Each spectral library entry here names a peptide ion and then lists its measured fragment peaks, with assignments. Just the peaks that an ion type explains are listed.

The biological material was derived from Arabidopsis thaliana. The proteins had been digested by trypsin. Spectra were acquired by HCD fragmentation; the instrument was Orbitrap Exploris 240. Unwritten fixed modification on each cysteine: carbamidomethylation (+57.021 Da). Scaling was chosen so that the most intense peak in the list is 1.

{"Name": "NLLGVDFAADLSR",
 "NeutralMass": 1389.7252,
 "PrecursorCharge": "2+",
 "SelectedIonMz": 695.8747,
 "peakList": [[120.081, 0.78, "Imm-F"], [143.118, 0.23, "int LG-CO"], [171.113, 0.12, "int LG"], [173.130, 0.06, "int LS-CO"], [175.120, 0.26, "y1"], [183.113, 0.06, "int LS-H2O"], [200.140, 1.00, "a2"], [201.124, 0.13, "int LS"], [228.135, 0.59, "b2"], [341.220, 0.28, "b3"], [375.235, 0.12, "y3"], [398.241, 0.07, "b4"], [561.304, 0.09, "y5"], [632.340, 0.13, "y6"], [779.412, 0.31, "y7"], [894.433, 0.44, "y8"], [993.504, 0.15, "y9"], [1050.523, 0.78, "y10"], [1163.607, 0.42, "y11"]]}
Conf.: 99%

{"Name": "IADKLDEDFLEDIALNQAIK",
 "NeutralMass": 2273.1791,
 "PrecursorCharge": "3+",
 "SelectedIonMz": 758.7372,
 "peakList": [[120.081, 1.00, "Imm-F"], [129.103, 0.49, "y1-H2O"], [130.087, 0.23, "y1-NH3"], [147.113, 0.38, "y1"], [157.135, 0.22, "a2"], [185.130, 0.23, "b2"], [331.237, 0.11, "y3"], [541.335, 0.08, "b5"], [573.340, 0.24, "y5"], [645.323, 0.08, "b11^2+"], [686.419, 0.31, "y6"], [702.830, 0.09, "b12^2+"], [785.408, 0.09, "b7"], [870.546, 0.12, "y8"], [900.446, 0.18, "b8"], [985.575, 0.17, "y9"], [1047.488, 0.32, "b9"], [1114.617, 0.22, "y10"], [1160.594, 0.10, "b10"], [1404.652, 0.13, "b12"]]}
Conf.: 99%

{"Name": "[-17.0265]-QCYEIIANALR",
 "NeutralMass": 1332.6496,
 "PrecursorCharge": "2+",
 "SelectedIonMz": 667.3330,
 "peakList": [[133.044, 0.11, "Imm-C(cam)"], [136.076, 1.00, "Imm-Y"], [175.119, 0.43, "y1"], [272.071, 0.15, "b2"], [435.134, 0.15, "b3"], [544.323, 0.31, "y5"], [564.179, 0.19, "b4"], [657.407, 0.28, "y6"], [770.496, 0.11, "y7"]]}
Conf.: 99%

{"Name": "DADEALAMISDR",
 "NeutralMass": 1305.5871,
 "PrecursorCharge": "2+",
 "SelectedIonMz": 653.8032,
 "peakList": [[159.077, 0.39, "a2"], [175.119, 0.64, "y1"], [187.071, 0.35, "b2"], [302.100, 0.35, "b3"], [316.115, 0.31, "int ADE"], [377.181, 0.20, "y3"], [431.139, 0.12, "b4"], [490.264, 0.20, "y4"], [502.179, 0.14, "b5"], [621.307, 0.41, "y5"], [692.342, 1.00, "y6"], [805.426, 0.62, "y7"], [876.461, 0.52, "y8"], [1005.516, 0.21, "y9"]]}
Conf.: 99%

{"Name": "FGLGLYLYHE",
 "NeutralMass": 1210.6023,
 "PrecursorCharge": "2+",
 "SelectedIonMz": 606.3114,
 "peakList": [[110.071, 0.43, "Imm-H"], [120.081, 1.00, "Imm-F"], [136.076, 0.20, "Imm-Y"], [148.061, 0.08, "y1"], [177.103, 0.11, "a2"], [205.098, 0.17, "b2"], [228.136, 0.07, "int GLG"], [285.120, 0.21, "y2"], [334.178, 0.07, "int GLY"], [448.185, 0.07, "y3"], [561.267, 0.07, "y4"], [724.335, 0.11, "y5"], [894.444, 0.15, "y7"]]}
Conf.: 99%